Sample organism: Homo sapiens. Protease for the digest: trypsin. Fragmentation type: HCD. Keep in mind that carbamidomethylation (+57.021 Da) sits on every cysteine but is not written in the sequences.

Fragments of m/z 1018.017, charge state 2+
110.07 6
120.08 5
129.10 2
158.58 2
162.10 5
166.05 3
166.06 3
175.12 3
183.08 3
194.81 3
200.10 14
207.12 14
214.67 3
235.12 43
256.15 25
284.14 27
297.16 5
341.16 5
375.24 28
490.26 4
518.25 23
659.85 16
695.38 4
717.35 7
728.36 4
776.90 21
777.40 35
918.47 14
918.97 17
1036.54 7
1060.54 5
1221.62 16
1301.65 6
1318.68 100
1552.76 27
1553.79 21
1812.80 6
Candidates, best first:
1. AQPWPHPGQSQLFADLSR: 0.99
Mods: none; Intensity explained: 89%; Cleavages seen: 10 of 17; Species: Homo sapiens; Measured neutral mass: 2034.019 Da; Residues the ladder does not order: A1-Q2, G8-Q9, S10-A14, L16-S17
Labelled peaks: y1 175.12 | y3 375.24 | y4 490.26 | y9 1036.54 | y11 1221.62 | y12 1318.68 | y12++ 659.85 | y13++ 728.36 | y14 1552.76 | y14++ 776.90 | y16++ 918.47 | b2 200.10 | b3 297.16 | b6 717.35 | y12-NH3 1301.65 | b2-NH3 183.08 | int PH-CO 207.12 | int PH 235.12 | int PW-CO 256.15 | int PW 284.14 | int PWPH 518.25 | immonium H 110.07 | immonium F 120.08 | y14++ isotope 777.40 | y16++ isotope 918.97